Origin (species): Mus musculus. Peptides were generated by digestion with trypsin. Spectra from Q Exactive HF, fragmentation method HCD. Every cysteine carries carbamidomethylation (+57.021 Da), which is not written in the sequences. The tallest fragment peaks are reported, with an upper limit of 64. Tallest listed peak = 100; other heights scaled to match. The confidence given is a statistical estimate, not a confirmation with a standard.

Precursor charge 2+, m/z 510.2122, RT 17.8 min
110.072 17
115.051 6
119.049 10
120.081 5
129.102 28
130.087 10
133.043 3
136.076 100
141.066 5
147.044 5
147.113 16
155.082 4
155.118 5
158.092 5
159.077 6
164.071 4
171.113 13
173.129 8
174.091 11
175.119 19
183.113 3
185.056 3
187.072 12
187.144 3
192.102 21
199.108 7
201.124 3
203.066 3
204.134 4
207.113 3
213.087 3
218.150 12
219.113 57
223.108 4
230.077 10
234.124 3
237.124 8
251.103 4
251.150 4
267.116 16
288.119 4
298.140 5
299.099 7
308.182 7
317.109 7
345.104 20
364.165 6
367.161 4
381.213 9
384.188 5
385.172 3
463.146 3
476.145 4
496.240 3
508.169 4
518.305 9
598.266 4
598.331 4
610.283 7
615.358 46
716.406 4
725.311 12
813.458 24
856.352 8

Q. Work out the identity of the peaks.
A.
m/z 129.102: y1-H2O
m/z 130.087: y1-NH3
m/z 136.076: immonium Y
m/z 147.113: y1
m/z 201.124: y2-NH3
m/z 218.150: y2
m/z 267.116: a2
m/z 345.104: internal DND
m/z 381.213: y3
m/z 476.145: internal MDND
m/z 496.240: y4
m/z 508.169: internal DNDY
m/z 610.283: y5
m/z 725.311: y6
m/z 856.352: y7

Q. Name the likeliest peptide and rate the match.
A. YMDNDYAK
Est. probability: 0.99
Alternatives: -
Apparently also in the isolation window: GGDSIGETPTPGASKR/3 at m/z 510.59, with b2 115.051, y1 175.119, b3 230.077, b4 317.109, y5 518.305, y6 615.358, y7 716.406, y8 813.458